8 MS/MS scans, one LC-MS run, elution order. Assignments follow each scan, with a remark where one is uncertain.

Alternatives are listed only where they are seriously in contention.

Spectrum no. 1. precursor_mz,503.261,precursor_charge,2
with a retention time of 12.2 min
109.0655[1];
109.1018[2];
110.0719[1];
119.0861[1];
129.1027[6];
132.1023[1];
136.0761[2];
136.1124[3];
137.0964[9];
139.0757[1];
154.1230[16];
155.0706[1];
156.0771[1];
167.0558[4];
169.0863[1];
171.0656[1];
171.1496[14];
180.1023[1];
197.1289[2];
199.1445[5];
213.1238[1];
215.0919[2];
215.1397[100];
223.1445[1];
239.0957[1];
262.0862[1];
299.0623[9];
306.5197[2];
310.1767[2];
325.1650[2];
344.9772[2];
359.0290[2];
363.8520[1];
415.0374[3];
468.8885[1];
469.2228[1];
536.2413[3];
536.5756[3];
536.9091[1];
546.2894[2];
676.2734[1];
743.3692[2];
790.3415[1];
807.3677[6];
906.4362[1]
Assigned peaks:
y1 +I: 132.1023
y5: 546.2894
y7 +NM(+15.99): 807.3677
y8 +V: 906.4362
b2 +VV: 199.1445
y7-CH4SO: 743.3692
y7-NH3: 790.3415
a2: 171.1496
Putative peptide: VVNM(+15.99)KGNDI
Posterior probability: 75%
Next best: none found

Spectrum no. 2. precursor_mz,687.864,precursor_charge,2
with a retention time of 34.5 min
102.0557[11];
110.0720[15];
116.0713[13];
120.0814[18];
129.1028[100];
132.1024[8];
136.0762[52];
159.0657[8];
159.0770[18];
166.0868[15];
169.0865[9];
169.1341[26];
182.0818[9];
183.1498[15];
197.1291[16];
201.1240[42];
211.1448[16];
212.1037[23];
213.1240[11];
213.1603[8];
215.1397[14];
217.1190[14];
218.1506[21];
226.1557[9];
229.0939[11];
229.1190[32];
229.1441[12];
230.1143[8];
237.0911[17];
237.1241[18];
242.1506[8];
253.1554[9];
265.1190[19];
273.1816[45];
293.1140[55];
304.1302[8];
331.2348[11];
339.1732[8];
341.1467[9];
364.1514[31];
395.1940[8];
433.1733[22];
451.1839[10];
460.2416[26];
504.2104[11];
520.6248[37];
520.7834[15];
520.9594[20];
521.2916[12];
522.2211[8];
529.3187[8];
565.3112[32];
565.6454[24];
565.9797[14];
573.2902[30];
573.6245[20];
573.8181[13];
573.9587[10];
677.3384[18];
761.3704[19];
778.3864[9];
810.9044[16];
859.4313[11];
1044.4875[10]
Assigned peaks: -
Putative peptide: no confident match

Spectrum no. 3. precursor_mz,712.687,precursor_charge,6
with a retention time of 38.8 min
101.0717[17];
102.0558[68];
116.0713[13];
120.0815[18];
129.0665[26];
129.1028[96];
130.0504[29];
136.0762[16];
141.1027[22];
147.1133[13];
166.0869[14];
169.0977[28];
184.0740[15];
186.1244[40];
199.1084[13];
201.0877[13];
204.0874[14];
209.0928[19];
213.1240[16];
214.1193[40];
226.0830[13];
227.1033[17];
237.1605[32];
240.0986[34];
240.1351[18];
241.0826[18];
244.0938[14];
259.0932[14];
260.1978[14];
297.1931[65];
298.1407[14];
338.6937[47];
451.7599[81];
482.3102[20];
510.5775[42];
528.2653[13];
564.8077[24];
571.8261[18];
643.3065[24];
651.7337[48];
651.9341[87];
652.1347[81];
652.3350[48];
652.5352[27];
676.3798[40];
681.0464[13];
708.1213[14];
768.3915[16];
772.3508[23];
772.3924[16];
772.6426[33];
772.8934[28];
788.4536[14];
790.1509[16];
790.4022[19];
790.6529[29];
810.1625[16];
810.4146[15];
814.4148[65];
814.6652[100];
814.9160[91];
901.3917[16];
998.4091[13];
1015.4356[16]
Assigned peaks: -
Putative peptide: no reliable match

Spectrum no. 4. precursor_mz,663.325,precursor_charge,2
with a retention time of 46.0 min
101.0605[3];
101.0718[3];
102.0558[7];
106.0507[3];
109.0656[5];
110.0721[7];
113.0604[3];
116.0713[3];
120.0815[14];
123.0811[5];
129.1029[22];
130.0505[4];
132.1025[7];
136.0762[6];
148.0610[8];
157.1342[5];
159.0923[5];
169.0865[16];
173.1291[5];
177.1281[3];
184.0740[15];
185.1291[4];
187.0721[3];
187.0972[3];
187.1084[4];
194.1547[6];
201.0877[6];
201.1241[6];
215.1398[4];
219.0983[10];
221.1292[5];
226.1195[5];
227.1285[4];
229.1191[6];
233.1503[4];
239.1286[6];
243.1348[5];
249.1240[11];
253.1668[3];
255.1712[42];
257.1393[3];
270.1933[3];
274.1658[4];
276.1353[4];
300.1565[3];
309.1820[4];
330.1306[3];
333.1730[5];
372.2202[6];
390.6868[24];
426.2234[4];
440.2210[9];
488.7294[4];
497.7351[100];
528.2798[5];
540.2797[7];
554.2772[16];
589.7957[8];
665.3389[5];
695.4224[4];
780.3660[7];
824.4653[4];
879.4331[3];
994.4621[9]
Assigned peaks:
y2 +EA: 219.0983
b3 +LGE: 300.1565
b7: 780.3660
b8 +V: 879.4331
b9 +D: 994.4621
y2-H2O: 201.0877
y5-H2O: 528.2798
imm E: 102.0558
imm F: 120.0815
Putative peptide: LGEDFFAVDLEA
Posterior probability: 90%
Next best: none found

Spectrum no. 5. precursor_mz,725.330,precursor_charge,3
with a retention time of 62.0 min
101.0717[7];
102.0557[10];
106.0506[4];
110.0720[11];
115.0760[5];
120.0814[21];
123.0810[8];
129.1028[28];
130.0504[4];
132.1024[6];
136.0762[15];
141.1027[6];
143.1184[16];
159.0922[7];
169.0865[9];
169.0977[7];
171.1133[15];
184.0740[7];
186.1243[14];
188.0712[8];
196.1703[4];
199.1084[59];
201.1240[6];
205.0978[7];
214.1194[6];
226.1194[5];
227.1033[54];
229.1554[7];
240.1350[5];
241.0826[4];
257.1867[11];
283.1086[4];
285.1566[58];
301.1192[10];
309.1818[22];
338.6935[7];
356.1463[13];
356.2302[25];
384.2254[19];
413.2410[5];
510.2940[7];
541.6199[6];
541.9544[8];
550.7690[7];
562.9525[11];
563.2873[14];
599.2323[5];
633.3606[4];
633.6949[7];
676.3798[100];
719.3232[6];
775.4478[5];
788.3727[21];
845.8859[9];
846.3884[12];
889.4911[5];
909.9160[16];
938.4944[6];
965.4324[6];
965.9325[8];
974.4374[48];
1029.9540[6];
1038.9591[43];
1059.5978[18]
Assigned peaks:
y1 +W: 205.0978
y7++: 550.7690
y11++: 788.3727
y12++ +D: 845.8859
y13++ +Q: 909.9160
y14++ +E: 974.4374
y15++ +E: 1038.9591
b2 +PE: 227.1033
b3 +E: 356.1463
b5 +QD: 599.2323
y14-H2O++: 965.4324
y14-NH3++: 965.9325
y15-H2O++: 1029.9540
a2: 199.1084
precursor-H2O+++: 719.3232
imm Q: 101.0717
imm E: 102.0557
imm F: 120.0814
imm Y: 136.0762
imm W: 159.0922
y12++ iso1: 846.3884
Putative peptide: PEEQDFVNDRYREYQW
Posterior probability: 90%
Next best: none found

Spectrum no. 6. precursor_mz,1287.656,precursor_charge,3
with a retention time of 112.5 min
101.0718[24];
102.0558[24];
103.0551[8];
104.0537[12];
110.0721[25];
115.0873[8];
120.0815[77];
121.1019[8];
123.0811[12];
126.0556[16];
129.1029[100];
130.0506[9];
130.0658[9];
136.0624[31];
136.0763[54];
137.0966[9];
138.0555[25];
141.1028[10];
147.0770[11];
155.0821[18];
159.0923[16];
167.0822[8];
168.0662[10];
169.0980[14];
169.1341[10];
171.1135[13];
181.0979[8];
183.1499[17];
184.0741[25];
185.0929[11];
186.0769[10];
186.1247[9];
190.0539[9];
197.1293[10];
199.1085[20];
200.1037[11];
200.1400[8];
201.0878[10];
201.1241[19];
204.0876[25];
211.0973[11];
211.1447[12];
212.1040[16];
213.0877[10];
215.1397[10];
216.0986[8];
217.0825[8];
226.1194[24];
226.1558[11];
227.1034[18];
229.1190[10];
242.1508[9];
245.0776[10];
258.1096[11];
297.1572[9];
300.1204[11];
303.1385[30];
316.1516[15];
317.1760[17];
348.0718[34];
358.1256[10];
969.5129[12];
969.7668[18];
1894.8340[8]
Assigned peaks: -
Putative peptide: none found

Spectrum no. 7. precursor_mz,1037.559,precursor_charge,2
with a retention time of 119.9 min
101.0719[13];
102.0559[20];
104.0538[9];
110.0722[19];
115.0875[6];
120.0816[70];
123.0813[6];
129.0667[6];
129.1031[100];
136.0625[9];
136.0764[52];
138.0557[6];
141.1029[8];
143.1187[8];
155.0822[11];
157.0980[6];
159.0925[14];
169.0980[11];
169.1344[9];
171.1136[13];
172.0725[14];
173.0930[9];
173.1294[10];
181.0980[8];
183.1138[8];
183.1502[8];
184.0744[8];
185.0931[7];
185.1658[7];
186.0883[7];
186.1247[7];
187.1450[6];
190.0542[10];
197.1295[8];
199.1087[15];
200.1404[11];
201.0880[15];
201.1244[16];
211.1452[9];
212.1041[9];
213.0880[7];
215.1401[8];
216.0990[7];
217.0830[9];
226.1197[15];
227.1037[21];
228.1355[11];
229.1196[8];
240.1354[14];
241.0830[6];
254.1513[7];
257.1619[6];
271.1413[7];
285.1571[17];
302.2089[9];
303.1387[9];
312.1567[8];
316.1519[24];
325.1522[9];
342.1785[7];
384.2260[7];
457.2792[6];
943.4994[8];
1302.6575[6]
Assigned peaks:
y3 +LGI: 302.2089
b5: 457.2792
b14: 1302.6575
b20++: 943.4994
y2-H2O: 171.1136
Putative peptide: ASKGLGSDLDSSLASLVGNLGI
Posterior probability: 60%
Next best: none found

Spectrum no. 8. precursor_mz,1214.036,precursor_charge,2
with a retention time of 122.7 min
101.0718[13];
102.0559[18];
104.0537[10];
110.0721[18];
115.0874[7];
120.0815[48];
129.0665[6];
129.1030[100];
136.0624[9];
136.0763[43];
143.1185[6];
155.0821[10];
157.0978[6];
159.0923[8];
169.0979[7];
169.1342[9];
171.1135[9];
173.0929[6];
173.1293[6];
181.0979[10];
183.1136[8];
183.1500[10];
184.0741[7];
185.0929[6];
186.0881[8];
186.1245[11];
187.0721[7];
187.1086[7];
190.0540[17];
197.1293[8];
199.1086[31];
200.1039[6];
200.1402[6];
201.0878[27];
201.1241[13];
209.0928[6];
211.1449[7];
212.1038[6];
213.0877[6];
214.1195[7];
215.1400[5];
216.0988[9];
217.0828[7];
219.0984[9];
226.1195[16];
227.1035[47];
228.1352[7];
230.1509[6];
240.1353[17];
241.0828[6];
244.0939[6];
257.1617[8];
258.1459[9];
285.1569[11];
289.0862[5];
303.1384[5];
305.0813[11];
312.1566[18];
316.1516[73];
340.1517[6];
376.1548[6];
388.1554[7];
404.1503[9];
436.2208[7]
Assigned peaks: -
Putative peptide: unknown

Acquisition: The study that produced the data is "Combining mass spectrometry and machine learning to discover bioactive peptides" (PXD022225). The sample comes from Mus musculus. Heat-stabilized tissue extracted with 0.5% acetic acid or 6 M urea, 10 kDa MWCO filtration, C8 StageTips, no reduction/alkylation; nano-LC C18 160 min gradient on Q Exactive/QE HF, top6 HCD DDA. Sample conditions: material: brain; strain: C57BL/KS; genotype: Lepr db/+; health: lean control; time: age 15 weeks. Undigested sample; no protease applied. Acquired with HCD fragmentation.